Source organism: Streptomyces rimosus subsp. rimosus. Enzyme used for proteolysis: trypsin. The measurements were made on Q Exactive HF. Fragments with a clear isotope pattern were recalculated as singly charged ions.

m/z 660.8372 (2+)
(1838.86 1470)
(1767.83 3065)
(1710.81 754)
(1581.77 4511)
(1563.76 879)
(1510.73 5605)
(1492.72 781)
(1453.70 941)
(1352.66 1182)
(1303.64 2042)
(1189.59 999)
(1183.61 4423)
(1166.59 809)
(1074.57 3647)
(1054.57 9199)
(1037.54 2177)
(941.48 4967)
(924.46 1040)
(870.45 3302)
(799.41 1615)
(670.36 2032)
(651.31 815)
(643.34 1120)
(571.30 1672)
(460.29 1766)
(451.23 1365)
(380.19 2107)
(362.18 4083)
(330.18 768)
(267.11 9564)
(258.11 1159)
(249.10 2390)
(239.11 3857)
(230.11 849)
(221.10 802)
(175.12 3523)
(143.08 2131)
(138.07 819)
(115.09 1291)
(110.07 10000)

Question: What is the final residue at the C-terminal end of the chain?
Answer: Asparagine, written N.

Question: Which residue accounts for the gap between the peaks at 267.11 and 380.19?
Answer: The difference is 113.08, which corresponds to leucine or isoleucine (L/I), residue mass 113.08.

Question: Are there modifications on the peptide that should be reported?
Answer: No reportable modification.

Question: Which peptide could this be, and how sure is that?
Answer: HELAAEVGQRPN (prob. 0.99)

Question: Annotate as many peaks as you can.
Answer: {"imm. H": 110.07, "internal AA-CO": 115.09, "internal AA": 143.08, "y2": 230.11, "a2": 239.11, "b2-H2O": 249.10, "b2": 267.11, "b3-H2O": 362.18, "b3": 380.19, "b4": 451.23, "y5": 571.30, "b6": 651.31, "y6": 670.36, "y7": 799.41, "y8": 870.45, "y9-NH3": 924.46, "y9": 941.48, "y10-NH3": 1037.54, "y10": 1054.57, "y11-NH3": 1166.59, "y11": 1183.61}

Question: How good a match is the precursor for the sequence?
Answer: Computed m/z 660.8364, giving +1.2 ppm error.

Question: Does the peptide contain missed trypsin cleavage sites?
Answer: Missed sites: 0.

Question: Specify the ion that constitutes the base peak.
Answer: What appears at m/z 110.07 is imm. H, namely the immonium ion of histidine.

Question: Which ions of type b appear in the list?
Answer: b2, b3, b4 and b6.